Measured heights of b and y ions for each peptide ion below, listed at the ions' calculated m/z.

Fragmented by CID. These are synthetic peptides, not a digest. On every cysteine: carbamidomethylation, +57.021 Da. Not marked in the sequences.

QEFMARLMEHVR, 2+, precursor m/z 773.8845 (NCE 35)
	258.108: 2 b2
	274.187: 3 y2
	382.181: 1 b6²⁺
	392.710: 1 y6²⁺
	405.177: 5 b3
	411.246: 45 y3
	438.723: 1 b7²⁺
	470.761: 2 y7²⁺
	504.244: 1 b8²⁺
	506.279: 3 y8²⁺
	536.217: 1 b4
	540.289: 8 y4
	568.765: 2 b9²⁺
	571.800: 3 y9²⁺
	607.254: 2 b5
	637.294: 18 b10²⁺
	645.334: 100 y10²⁺
	671.329: 11 y5
	686.829: 11 b11²⁺
	709.855: 8 y11²⁺
	763.356: 6 b6
	784.413: 20 y6
	876.440: 3 b7
	940.515: 1 y7
	1007.480: 7 b8
	1011.552: 1 y8
	1136.523: 56 b9
	1142.592: 1 y9
	1273.582: 13 b10
	1289.661: 1 y10
	1372.650: 24 b11
	1418.703: 1 y11

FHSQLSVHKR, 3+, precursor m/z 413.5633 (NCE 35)
	143.071: 2 b2²⁺
	152.111: 4 y2²⁺
	175.119: 41 y1
	186.587: 3 b3²⁺
	220.640: 10 y3²⁺
	270.174: 13 y4²⁺
	285.135: 43 b2
	303.214: 11 y2
	307.158: 5 b5²⁺
	313.690: 11 y5²⁺
	370.232: 32 y6²⁺
	372.167: 12 b3
	400.208: 12 b7²⁺
	434.262: 19 y7²⁺
	440.273: 26 y3
	468.738: 18 b8²⁺
	477.778: 100 y8²⁺
	500.225: 23 b4
	532.785: 39 b9²⁺
	539.341: 13 y4
	546.307: 21 y9²⁺
	626.373: 8 y5
	739.457: 4 y6
	799.410: 2 b7
	867.516: 2 y7

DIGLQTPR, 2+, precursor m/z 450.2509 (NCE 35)
	175.119: 1 y1
	229.118: 27 b2
	251.143: 1 y4²⁺
	272.172: 6 y2
	286.140: 7 b3
	307.685: 1 y5²⁺
	336.195: 4 y6²⁺
	373.219: 14 y3
	392.737: 2 y7²⁺
	399.224: 20 b4
	501.278: 33 y4
	527.282: 8 b5
	614.362: 5 y5
	628.330: 4 b6
	671.383: 100 y6
	725.383: 1 b7

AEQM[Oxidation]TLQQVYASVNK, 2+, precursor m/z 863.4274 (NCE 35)
	261.156: 9 y2
	329.146: 4 b3
	360.224: 7 y3
	447.256: 36 y4
	454.745: 5 y8²⁺
	476.181: 9 b4
	518.293: 38 y5
	575.317: 17 y10²⁺
	577.229: 12 b5
	681.357: 100 y6
	690.313: 44 b6
	699.358: 16 y12²⁺
	763.388: 73 y13²⁺
	780.425: 45 y7
	818.371: 66 b7
	908.484: 68 y8
	946.430: 16 b8
	1036.542: 67 y9
	1045.498: 44 b9
	1149.626: 32 y10
	1208.562: 57 b10
	1250.674: 20 y11
	1279.599: 31 b11
	1366.631: 14 b12
	1465.699: 9 b13
	1525.768: 2 y13
	1579.742: 4 b14

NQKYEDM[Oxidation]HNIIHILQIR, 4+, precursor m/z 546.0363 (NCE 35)
	175.119: 2 y1
	186.106: 2 b3²⁺
	243.109: 6 b2
	260.501: 1 y6³⁺
	265.176: 1 y4²⁺
	288.203: 3 y2
	298.196: 2 y7³⁺
	321.719: 11 y5²⁺
	335.890: 2 y8³⁺
	371.204: 4 b3
	390.248: 9 y6²⁺
	392.829: 5 b9³⁺
	416.262: 24 y3
	419.591: 7 y10³⁺
	430.524: 4 b10³⁺
	463.190: 13 b7²⁺
	468.219: 7 b11³⁺
	468.603: 100 y11³⁺
	503.332: 13 y8²⁺
	529.346: 50 y4
	531.719: 20 b8²⁺
	534.267: 86 b4
	551.600: 3 b13³⁺
	560.353: 8 y9²⁺
	588.741: 9 b9²⁺
	589.294: 7 b14³⁺
	604.314: 41 y14³⁺
	628.883: 14 y10²⁺
	642.430: 25 y5
	645.283: 11 b10²⁺
	647.012: 55 y15³⁺
	663.310: 7 b5
	669.675: 7 b16³⁺
	689.698: 12 y16³⁺
	701.825: 23 b11²⁺
	759.914: 6 y12²⁺
	770.354: 30 b12²⁺
	778.337: 20 b6
	779.489: 15 y6
	826.896: 2 b13²⁺
	883.438: 1 b14²⁺
	892.573: 2 y7
	905.967: 3 y14²⁺
	925.372: 1 b7
	947.467: 1 b15²⁺
	1004.009: 1 b16²⁺
	1005.657: 1 y8
	1034.044: 1 y16²⁺
	1289.558: 1 b10